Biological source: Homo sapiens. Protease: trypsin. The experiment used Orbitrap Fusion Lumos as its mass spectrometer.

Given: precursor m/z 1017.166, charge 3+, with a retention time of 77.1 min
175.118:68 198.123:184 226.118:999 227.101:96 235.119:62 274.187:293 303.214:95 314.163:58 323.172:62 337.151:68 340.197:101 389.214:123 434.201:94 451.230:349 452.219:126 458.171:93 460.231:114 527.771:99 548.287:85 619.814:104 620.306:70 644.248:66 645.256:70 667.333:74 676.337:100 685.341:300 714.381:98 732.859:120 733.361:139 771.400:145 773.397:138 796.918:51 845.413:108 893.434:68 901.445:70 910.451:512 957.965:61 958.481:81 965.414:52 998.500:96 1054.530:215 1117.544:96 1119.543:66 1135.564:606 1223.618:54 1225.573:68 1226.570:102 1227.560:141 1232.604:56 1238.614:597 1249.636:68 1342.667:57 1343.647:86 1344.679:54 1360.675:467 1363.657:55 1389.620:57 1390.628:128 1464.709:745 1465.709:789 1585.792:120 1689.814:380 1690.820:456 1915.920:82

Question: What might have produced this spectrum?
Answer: HPPQPQPQPQPQPQPEPSPWGPLDDVR (0.99)

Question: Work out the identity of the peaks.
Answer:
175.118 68 y1+
198.123 184 int. PQ-CO
226.118 999 int. PQ
227.101 96 int. PE
235.119 62 b2+
274.187 293 y2+
303.214 95 ?
314.163 58 b3-H2O+
323.172 62 int. PPQ
337.151 68 ?
340.197 101 ?
389.214 123 y3+
434.201 94 ?
451.230 349 int. PQPQ
452.219 126 ?
458.171 93 ?
460.231 114 b4+
527.771 99 y9++
548.287 85 ?
619.814 104 y11++
620.306 70 ?
644.248 66 ?
645.256 70 ?
667.333 74 b6-H2O+
676.337 100 int. PQPQPQ
685.341 300 b6+
714.381 98 y6+
732.859 120 y13++
733.361 139 y13++ M+1
771.400 145 y7+
773.397 138 ?
796.918 51 ?
845.413 108 y15++
893.434 68 b8-NH3+
901.445 70 ?
910.451 512 b8+
957.965 61 y17++
958.481 81 ?
965.414 52 ?
998.500 96 ?
1054.530 215 y9+
1117.544 96 b10-H2O+
1119.543 66 ?
1135.564 606 b10+
1223.618 54 ?
1225.573 68 ?
1226.570 102 ?
1227.560 141 ?
1232.604 56 b11+
1238.614 597 y11+
1249.636 68 ?
1342.667 57 b12-H2O+
1343.647 86 b12-NH3+
1344.679 54 ?
1360.675 467 b12+
1363.657 55 ?
1389.620 57 ?
1390.628 128 ?
1464.709 745 y13+
1465.709 789 y13+ M+1
1585.792 120 b14+
1689.814 380 y15+
1690.820 456 y15+ M+1
1915.920 82 ?

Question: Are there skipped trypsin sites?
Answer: Count: 0.

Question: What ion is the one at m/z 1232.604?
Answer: The peak at m/z 1232.604 comes from b11+, that is, the first 11 residues (HPPQPQPQPQP), charge 1+.